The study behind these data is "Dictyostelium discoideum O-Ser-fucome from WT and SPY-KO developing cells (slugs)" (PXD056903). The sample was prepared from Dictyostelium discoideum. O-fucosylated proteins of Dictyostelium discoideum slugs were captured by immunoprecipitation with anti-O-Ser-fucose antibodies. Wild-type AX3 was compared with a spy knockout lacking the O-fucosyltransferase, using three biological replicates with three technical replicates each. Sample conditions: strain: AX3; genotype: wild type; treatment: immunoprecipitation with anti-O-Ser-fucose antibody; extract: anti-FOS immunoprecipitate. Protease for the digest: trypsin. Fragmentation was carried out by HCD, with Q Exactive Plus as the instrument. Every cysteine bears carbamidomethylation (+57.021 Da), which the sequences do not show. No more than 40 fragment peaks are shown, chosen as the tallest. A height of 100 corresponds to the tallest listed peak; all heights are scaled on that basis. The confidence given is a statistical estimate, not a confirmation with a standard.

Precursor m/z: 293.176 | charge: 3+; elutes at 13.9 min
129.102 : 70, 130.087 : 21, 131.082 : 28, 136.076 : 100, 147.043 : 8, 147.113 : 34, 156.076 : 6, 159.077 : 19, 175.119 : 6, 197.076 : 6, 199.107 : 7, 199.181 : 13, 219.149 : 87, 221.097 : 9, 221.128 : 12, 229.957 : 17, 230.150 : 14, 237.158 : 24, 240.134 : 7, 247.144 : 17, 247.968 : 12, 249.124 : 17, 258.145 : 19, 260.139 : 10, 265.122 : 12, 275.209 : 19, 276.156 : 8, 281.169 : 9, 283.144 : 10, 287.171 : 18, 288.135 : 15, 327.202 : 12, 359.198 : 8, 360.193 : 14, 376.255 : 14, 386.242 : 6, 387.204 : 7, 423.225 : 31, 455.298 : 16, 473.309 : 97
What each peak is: y1 +K (147.11), y2 +K (275.21), y3 +T (376.26), y4 +P (473.31), y4^2 (237.16), b2 +GT (159.08), y1-H2O (129.10), y1-NH3 (130.09), y4-H2O (455.30), b3-H2O (288.14), b4-H2O (387.20), a2 (131.08), p-H2O^3 (287.17), internal PTK (327.20)
Suggested sequence: GTFVPTKK [99%]
Mods: none
Monoisotopic mass: 876.5069 Da
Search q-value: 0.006
Protein match: Luminal-binding protein 2 (bip2, Q8T869)
Position in protein: 443-450
Species: Dictyostelium discoideum
Precursor neutral mass: 876.506 Da
Order not shown by the fragments: G1-T2, F3-V4